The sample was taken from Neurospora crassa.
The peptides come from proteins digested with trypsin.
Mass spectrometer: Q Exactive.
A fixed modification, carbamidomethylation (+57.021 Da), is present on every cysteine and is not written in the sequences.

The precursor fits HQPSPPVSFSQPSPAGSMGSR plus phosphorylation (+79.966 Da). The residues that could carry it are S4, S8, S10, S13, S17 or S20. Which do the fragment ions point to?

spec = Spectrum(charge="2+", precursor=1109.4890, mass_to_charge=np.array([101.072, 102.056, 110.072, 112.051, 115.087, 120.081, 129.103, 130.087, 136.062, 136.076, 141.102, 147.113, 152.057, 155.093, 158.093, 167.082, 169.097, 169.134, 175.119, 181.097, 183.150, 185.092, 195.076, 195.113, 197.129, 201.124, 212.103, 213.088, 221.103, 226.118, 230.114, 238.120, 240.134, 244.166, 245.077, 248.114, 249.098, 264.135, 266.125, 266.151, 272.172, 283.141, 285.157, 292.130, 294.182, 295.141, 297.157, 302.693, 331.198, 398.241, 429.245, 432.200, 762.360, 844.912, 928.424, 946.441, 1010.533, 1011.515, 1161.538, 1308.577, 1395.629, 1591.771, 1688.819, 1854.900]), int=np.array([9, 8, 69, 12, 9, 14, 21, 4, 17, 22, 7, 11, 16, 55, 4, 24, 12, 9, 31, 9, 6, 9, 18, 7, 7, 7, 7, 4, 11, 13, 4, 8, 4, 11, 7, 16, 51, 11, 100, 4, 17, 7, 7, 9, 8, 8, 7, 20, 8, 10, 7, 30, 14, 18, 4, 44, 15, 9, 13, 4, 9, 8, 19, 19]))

The site of modification is S4; the peptide is HQPS[Phospho]PPVSFSQPSPAGSMGSR. The signal assigned to y_17²⁺ at 844.912, y_14 at 1395.629 and y_17 at 1688.819 is compatible with S4 and not with S8. Agreement with y_17²⁺ at 844.912, y_12 at 1161.538 and y_17 at 1688.819 is found for S4 but not for S10. For y_17²⁺ at 844.912, y_10 at 946.441 and y_17 at 1688.819, S4 gives a match and placement on S13 gives none.

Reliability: confident
Fragment assignments: 101.07 (immonium Q), 110.07 (immonium H), 120.08 (immonium F), 141.10 (int(PA-CO)), 158.09 (y_1-NH3), 167.08 (int(PS-H2O)), 169.10 (int(PA)), 169.13 (int(PV-CO)), 175.12 (y_1), 185.09 (int(PS)), 195.11 (int(PP)), 197.13 (int(PV)), 226.12 (int(QP)), 248.11 (b_2-H2O), 249.10 (b_2-NH3), 266.13 (b_2), 294.18 (int(PPV)), 432.20 (b_4-H3PO4), 762.36 (y_8), 844.91 (y_17²⁺), 928.42 (y_18²⁺), 946.44 (y_10), 1161.54 (y_12), 1308.58 (y_13), 1395.63 (y_14), 1591.77 (y_16), 1688.82 (y_17), 1854.90 (y_19-H3PO4)